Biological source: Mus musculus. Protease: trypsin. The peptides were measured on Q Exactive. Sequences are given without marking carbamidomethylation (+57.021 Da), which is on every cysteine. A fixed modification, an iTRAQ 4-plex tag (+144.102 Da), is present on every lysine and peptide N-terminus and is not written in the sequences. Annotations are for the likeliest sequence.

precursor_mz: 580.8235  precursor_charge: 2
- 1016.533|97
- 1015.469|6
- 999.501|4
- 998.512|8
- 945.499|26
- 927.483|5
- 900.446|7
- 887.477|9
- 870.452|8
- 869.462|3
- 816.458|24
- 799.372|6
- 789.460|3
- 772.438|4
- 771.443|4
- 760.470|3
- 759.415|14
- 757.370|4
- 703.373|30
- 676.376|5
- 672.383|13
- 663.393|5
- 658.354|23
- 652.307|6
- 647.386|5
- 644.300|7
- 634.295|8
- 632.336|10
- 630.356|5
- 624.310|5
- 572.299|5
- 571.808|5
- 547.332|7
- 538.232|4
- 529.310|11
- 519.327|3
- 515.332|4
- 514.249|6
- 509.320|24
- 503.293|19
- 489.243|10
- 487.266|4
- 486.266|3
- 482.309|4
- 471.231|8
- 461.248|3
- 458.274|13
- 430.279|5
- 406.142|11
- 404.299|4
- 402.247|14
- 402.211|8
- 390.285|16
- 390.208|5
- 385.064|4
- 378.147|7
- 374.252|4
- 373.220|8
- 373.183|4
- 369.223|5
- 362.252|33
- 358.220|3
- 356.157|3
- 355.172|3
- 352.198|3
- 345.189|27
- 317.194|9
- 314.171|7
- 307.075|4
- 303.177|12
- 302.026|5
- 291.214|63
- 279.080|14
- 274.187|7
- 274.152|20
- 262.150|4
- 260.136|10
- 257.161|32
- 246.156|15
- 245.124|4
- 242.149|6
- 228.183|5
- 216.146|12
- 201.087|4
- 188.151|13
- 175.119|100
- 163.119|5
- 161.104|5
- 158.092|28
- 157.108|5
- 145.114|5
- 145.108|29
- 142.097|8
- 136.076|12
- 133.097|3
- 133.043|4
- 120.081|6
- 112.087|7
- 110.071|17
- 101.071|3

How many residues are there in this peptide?
The peptide has 9 residues.

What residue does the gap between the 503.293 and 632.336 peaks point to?
With a residue mass of 129.043, glutamate (E) matches the gap of 129.043.

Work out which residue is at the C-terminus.
R, arginine.

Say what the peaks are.
y1 = 175.119, y2 = 262.150, y3 = 390.208, y4 = 503.293, y5 = 632.336, y6 = 703.373, y7 = 816.458, y8 = 945.499, b1 = 216.146, b2 = 345.189, b3 = 458.274, b4 = 529.310, b5 = 658.354, b6 = 771.443, y1-18 = 157.108, y1-17 = 158.092, y2-17 = 245.124, y3-17 = 373.183, y4-17 = 486.266, y8-18 = 927.483, a1 = 188.151, a2 = 317.194, a3 = 430.279, a5 = 630.356, internal EIA = 314.171, Q immonium = 101.071, R-17 immonium = 112.087, cleaved tag = 145.108

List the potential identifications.
AEIAEIQSR, probability 99%

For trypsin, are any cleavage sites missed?
Missed cleavages: none.